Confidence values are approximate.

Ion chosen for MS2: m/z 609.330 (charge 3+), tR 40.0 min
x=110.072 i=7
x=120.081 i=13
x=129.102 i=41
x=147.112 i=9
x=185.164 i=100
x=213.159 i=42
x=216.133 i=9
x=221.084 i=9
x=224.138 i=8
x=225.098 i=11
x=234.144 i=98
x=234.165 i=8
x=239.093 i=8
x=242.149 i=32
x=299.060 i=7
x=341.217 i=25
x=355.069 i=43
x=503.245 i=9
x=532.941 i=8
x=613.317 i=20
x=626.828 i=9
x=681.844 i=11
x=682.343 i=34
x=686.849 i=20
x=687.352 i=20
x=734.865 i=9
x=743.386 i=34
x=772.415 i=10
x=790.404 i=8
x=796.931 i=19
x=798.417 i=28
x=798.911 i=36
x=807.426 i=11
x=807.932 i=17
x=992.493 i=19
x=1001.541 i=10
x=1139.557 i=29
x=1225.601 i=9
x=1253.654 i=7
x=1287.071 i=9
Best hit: VLQLFSHTQLRGPDSK
Match confidence: 0.90
Bond coverage: 8 of 15
Species: Homo sapiens
Fragment annotation:
m/z 147.112: y1+
m/z 234.144: y2+
m/z 503.245: y5+
m/z 1001.541: y9+
m/z 613.317: y11++
m/z 686.849: y12++
m/z 743.386: y13++
m/z 807.426: y14++
m/z 213.159: b2+
m/z 341.217: b3+
m/z 796.931: b14++
m/z 129.102: y1-H2O+
m/z 216.133: y2-H2O+
m/z 798.417: y14-H2O++
m/z 798.911: y14-NH3++
m/z 185.164: a2+
m/z 225.098: SH internal
m/z 242.149: LQ internal
m/z 110.072: immonium H
m/z 120.081: immonium F
m/z 687.352: y12++ iso1
m/z 807.932: y14++ iso1

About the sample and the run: The analysed material came from Homo sapiens. Fragmentation | HCD.